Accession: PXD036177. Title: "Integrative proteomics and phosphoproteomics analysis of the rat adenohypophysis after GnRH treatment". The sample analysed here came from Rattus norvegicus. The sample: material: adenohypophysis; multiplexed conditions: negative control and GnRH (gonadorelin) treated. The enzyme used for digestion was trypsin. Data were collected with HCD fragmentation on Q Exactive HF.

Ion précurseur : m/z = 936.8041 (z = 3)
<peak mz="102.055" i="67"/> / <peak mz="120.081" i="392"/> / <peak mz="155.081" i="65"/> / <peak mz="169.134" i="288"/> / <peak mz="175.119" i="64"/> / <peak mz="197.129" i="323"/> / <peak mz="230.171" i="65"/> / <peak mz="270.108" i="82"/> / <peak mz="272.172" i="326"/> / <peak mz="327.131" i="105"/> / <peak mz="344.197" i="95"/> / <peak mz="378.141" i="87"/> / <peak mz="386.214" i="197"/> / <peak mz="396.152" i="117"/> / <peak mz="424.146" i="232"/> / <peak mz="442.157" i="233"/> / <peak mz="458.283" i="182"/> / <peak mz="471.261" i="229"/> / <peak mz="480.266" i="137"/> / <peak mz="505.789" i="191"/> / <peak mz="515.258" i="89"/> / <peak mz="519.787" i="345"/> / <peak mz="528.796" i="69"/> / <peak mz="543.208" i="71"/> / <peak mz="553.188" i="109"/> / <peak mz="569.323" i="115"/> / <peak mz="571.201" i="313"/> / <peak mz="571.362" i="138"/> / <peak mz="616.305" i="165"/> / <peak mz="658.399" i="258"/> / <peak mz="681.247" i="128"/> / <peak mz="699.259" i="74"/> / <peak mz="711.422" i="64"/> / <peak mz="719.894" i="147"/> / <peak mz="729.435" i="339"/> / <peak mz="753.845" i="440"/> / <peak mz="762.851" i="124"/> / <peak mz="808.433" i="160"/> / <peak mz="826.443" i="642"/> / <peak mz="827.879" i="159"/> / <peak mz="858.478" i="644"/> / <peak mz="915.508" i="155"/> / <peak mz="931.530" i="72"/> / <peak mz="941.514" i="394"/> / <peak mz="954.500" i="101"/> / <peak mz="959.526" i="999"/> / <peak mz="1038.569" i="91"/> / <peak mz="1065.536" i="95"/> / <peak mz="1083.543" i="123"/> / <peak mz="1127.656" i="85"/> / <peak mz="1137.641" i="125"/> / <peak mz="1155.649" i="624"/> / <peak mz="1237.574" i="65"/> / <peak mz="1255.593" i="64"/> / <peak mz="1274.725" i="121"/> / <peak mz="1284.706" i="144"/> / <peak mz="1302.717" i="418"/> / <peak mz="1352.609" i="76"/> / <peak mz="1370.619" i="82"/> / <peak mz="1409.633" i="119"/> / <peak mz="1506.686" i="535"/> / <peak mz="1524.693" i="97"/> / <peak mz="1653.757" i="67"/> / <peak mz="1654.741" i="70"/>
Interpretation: [TMT6plex]-LDLSAETPVFPGN[Ammonia-loss]GDEQPLTENPR, probability 0.75
Observed mass: 2807.390 Da
Labelled peaks: 175.119 = y(1) +R | 272.172 = y(2) +P | 386.214 = y(3) +N | 515.258 = y(4) +E | 616.305 = y(5) +T | 826.443 = y(7) +PL | 954.500 = y(8) +Q | 1083.543 = y(9) +E | 1255.593 = y(11) +GD | 1352.609 = y(12) +N[Ammonia-loss] | 1409.633 = y(13) +G | 1506.686 = y(14) +P | 753.845 = y(14)++ | 1653.757 = y(15) +F | 458.283 = b(2) +[TMT6plex]-LD | 571.362 = b(3) +L | 658.399 = b(4) +S | 729.435 = b(5) +A | 858.478 = b(6) +E | 959.526 = b(7) +T | 1155.649 = b(9) +PV | 1302.717 = b(10) +F | 808.433 = y(7)-H2O | 1065.536 = y(9)-H2O | 1237.574 = y(11)-H2O | 711.422 = b(5)-H2O | 941.514 = b(7)-H2O | 1038.569 = b(8)-H2O | 1137.641 = b(9)-H2O | 1284.706 = b(10)-H2O | 931.530 = a(7) | 1127.656 = a(9) | 1274.725 = a(10) | 155.081 = int(PG) | 169.134 = int(PV-CO) | 197.129 = int(PV) | 344.197 = int(PVF) | 424.146 = int(PGN[Ammonia-loss]GD) | 553.188 = int(PGN[Ammonia-loss]GDE) | 102.055 = E immonium | 120.081 = F immonium | 230.171 = whole tag